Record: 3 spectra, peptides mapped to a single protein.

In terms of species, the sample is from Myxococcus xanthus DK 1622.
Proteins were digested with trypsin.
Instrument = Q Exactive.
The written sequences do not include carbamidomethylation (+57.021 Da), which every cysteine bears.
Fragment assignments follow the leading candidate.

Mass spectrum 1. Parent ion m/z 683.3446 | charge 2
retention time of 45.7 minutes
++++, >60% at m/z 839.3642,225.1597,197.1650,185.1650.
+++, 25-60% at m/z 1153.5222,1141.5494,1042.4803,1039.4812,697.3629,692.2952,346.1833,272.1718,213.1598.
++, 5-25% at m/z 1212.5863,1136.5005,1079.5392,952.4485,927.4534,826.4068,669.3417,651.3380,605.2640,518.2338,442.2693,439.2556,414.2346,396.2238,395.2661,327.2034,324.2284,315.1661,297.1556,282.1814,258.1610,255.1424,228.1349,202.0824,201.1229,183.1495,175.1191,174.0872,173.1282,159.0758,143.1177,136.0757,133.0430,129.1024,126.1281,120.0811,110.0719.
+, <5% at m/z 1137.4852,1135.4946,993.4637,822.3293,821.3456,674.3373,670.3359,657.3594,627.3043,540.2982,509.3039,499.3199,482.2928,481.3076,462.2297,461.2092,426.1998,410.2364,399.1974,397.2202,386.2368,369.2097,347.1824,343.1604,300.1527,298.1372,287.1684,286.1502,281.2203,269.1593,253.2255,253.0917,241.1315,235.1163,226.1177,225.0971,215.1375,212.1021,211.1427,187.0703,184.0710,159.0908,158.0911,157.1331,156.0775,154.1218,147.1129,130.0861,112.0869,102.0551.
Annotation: 112.09 -> imm R-NH3 | 120.08 -> imm F | 158.09 -> y1-NH3 | 173.13 -> int. SL-CO | 174.09 -> int. NS-CO | 175.12 -> y1 | 184.07 -> int. NS-H2O | 185.17 -> a2 | 201.12 -> int. SL | 202.08 -> int. NS | 213.16 -> b2 | 228.13 -> int. IN | 297.16 -> int. INS-H2O | 315.17 -> int. INS | 327.20 -> b3 | 346.18 -> y3 | 386.24 -> a4 | 396.22 -> b4-H2O | 414.23 -> b4 | 461.21 -> y4 | 509.30 -> b5-H2O | 518.23 -> y5 | 605.26 -> y6 | 657.36 -> b6-NH3 | 674.34 -> parent-H2O++ | 692.30 -> y7 | 839.36 -> y8 | 952.45 -> y9 | 1039.48 -> y10 | 1136.50 -> y11-NH3 | 1153.52 -> y11
Plausible peptides: {"VINSLFSSGDGNR": 0.99}

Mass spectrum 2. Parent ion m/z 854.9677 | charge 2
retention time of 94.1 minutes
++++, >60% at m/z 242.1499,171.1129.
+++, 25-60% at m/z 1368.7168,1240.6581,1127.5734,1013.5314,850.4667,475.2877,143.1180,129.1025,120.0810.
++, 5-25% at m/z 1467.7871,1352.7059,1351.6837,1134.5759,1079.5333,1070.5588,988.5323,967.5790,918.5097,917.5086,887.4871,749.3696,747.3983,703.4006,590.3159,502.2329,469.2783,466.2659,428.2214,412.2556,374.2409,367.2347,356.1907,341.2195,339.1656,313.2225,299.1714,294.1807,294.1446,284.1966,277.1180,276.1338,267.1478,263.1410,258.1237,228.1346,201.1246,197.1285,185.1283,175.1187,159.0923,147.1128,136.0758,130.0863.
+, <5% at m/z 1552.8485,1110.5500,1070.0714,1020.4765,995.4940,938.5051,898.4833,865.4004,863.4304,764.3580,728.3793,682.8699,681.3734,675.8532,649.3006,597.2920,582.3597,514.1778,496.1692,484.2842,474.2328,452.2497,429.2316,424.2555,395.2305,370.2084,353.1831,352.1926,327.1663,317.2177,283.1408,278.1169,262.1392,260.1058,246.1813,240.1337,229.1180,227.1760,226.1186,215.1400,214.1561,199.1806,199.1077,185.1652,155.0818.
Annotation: 120.08 -> imm F | 129.10 -> y1-H2O | 130.09 -> y1-NH3 | 136.08 -> imm Y | 143.12 -> a2 | 147.11 -> y1 | 171.11 -> b2 | 185.13 -> int. IA | 201.12 -> int. LD-CO | 214.16 -> a3 | 228.13 -> int. VQ | 229.12 -> int. LD | 242.15 -> b3 | 246.18 -> y2 | 284.20 -> int. IAV | 299.17 -> int. AVQ | 313.22 -> a4 | 317.22 -> y3 | 341.22 -> b4 | 356.19 -> int. QLN | 374.24 -> y4 | 412.26 -> int. IAVQ | 452.25 -> b5-NH3 | 469.28 -> b5 | 475.29 -> y5 | 582.36 -> b6 | 590.32 -> y6 | 675.85 -> y12-H2O++ | 703.40 -> y7 | 850.47 -> y8 | 988.53 -> b9-H2O | 1013.53 -> y9 | 1110.55 -> y10-NH3 | 1127.57 -> y10 | 1240.66 -> y11 | 1351.68 -> y12-NH3 | 1368.72 -> y12 | 1467.79 -> y13
Plausible peptides: {"GIAVQLNYFLDTGAVK": 0.99}
Looks chimeric with: KEDLEIVAINDLDKPAALAHLFK, charge 3, m/z 855.14; its peaks: 294.18 -> y2 | 728.38 -> b6 | 898.48 -> b8 | 967.58 -> y9 | 1552.85 -> y14

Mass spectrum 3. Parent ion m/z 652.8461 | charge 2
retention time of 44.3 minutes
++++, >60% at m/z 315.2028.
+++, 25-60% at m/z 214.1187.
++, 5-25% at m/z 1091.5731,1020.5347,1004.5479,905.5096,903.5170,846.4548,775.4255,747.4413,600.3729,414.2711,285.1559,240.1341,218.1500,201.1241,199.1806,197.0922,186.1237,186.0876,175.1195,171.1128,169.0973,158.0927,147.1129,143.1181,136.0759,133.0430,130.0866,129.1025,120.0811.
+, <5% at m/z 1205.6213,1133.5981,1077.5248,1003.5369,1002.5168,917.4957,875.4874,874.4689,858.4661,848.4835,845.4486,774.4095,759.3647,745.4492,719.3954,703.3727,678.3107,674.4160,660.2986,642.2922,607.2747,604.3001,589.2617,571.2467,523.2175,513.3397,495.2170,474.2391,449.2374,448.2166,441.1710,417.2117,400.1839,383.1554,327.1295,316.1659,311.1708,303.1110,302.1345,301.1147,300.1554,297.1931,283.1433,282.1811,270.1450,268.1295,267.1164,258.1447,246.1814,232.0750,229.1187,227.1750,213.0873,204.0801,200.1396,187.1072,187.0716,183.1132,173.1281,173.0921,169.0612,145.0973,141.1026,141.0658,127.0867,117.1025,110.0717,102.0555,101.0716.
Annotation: 120.08 -> imm F | 129.10 -> y1-H2O | 130.09 -> y1-NH3 | 141.10 -> int. PA-CO | 147.11 -> y1 | 158.09 -> int. NA-CO | 169.10 -> int. PA | 186.09 -> int. NA | 186.12 -> a2 | 187.07 -> int. AD | 187.11 -> int. SV | 197.09 -> b2-NH3 | 200.14 -> y2-H2O | 201.12 -> y2-NH3 | 214.12 -> b2 | 218.15 -> y2 | 268.13 -> b3-NH3 | 285.16 -> b3 | 297.19 -> y3-H2O | 301.11 -> int. NAD | 315.20 -> y3 | 383.16 -> b4-NH3 | 400.18 -> b4 | 414.27 -> y4 | 513.34 -> y5 | 600.37 -> y6 | 747.44 -> y7 | 848.48 -> y8 | 905.51 -> y9 | 1002.52 -> y10-H2O | 1020.53 -> y10 | 1091.57 -> y11 | 1205.62 -> y12
Plausible peptides: {"VNADGTFSVVPAK": 0.99}

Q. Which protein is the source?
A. Conserved domain protein (MXAN_6050, Q1CZI8).

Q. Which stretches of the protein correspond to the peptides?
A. VINSLFSSGDGNR (381-393), GIAVQLNYFLDTGAVK (543-558), VNADGTFSVVPAK (559-571).

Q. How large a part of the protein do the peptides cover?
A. 42 of its 639 residues (7%).